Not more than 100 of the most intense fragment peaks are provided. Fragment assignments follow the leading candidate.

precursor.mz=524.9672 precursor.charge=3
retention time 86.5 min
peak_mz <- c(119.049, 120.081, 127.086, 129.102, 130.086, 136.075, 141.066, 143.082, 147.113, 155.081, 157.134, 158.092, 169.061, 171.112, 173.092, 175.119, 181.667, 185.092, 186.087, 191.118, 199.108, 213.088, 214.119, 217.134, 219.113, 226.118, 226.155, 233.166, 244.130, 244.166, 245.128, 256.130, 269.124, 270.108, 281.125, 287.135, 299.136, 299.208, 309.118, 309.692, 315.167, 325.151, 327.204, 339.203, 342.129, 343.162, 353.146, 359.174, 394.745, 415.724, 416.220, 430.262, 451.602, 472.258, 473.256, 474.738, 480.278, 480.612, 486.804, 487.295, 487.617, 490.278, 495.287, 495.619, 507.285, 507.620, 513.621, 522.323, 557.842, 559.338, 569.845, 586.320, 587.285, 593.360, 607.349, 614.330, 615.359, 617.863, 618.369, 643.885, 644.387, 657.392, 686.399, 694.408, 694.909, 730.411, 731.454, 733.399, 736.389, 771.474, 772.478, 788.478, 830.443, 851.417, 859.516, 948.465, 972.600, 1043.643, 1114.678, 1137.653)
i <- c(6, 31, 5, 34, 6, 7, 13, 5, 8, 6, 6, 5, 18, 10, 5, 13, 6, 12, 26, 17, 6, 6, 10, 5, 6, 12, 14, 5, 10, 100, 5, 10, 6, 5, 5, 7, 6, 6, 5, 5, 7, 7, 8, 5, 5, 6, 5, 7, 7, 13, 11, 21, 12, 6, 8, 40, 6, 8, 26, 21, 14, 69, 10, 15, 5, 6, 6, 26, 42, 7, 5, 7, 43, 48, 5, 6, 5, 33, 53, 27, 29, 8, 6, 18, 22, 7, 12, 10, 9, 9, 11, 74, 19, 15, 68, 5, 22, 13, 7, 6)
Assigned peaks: {"175.119": "y1", "490.278": "y4", "618.369": "y5", "309.692": "y5^2", "731.454": "y6", "788.478": "y7", "394.745": "y7^2", "859.516": "y8", "430.262": "y8^2", "972.600": "y9", "486.804": "y9^2", "1043.643": "y10", "522.323": "y10^2", "1114.678": "y11", "557.842": "y11^2", "593.360": "y12^2", "643.885": "y13^2", "694.408": "y14^2", "186.087": "b2", "287.135": "b3", "473.256": "y4-NH3", "169.061": "b2-NH3", "269.124": "b3-H2O", "270.108": "b3-NH3", "158.092": "a2", "143.082": "int AA", "155.081": "int TA-H2O", "171.112": "int GL", "173.092": "int TA", "191.118": "int AF-CO", "214.119": "int AAA", "219.113": "int AF", "226.118": "int TAA-H2O", "226.155": "int KP", "244.130": "int TAA", "299.208": "int GLK", "315.167": "int TAAA", "327.204": "int AAAL", "120.081": "imm. F", "644.387": "y13^2 M+1", "694.909": "y14^2 M+1"}
Possible identities:
- ANTTAAALAGLKPAFR [99%]
Chemical formula: C70H117N21O20; Error: +0.9 ppm; Share of listed intensity explained: 55%; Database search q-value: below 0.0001; Measured neutral mass: 1571.880 Da; Residues the ladder does not order: A1-N2, P13-F15

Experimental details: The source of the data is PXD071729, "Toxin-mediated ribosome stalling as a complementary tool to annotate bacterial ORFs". The sample was prepared from Mycobacterium tuberculosis H37Rv. Cleavage enzyme: trypsin. The instrument was Orbitrap Eclipse.